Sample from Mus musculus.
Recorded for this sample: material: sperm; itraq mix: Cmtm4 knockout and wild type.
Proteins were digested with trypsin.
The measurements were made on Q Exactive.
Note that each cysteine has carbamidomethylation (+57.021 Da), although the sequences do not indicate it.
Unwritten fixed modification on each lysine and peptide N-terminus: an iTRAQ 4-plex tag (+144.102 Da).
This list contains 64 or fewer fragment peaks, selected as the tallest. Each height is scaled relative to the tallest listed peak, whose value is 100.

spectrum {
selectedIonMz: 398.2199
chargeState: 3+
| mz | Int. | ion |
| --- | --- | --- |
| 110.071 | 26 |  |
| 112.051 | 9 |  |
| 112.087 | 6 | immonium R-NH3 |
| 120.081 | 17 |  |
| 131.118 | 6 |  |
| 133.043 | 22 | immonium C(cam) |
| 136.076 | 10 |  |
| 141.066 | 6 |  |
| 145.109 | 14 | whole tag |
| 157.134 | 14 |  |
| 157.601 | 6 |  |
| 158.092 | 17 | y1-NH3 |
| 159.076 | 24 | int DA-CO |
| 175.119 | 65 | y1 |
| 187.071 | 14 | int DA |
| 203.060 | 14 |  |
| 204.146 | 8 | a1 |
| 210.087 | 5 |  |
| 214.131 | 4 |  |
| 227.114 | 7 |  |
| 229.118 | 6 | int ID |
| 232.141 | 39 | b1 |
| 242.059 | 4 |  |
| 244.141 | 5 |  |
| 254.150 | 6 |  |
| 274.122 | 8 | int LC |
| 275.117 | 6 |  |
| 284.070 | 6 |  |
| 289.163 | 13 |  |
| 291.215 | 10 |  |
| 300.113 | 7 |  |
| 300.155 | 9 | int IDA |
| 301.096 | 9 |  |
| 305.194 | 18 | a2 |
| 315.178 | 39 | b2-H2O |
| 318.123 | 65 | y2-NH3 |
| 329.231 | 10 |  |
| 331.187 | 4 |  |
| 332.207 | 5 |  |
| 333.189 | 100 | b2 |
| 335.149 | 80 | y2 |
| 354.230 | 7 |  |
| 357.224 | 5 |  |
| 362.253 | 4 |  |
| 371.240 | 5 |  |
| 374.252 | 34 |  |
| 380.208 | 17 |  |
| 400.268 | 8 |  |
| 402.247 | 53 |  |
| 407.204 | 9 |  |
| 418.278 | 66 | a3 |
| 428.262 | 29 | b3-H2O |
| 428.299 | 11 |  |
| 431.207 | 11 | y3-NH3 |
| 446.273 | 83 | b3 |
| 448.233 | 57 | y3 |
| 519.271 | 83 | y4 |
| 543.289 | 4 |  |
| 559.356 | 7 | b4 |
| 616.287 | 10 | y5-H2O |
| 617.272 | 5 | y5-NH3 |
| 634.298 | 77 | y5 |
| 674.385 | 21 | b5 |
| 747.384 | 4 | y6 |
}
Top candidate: STLIDALCR (99%)
Mods: only the fixed ones; Share of listed intensity explained: 73%; Backbone bonds with an ion: 8 of 8; From protein: Tripeptidyl-peptidase 2 (Tpp2, Q64514); Protein positions: 1131-1139; Taxon: Mus musculus; Observed mass: 1191.638 Da; Order taken from the database: none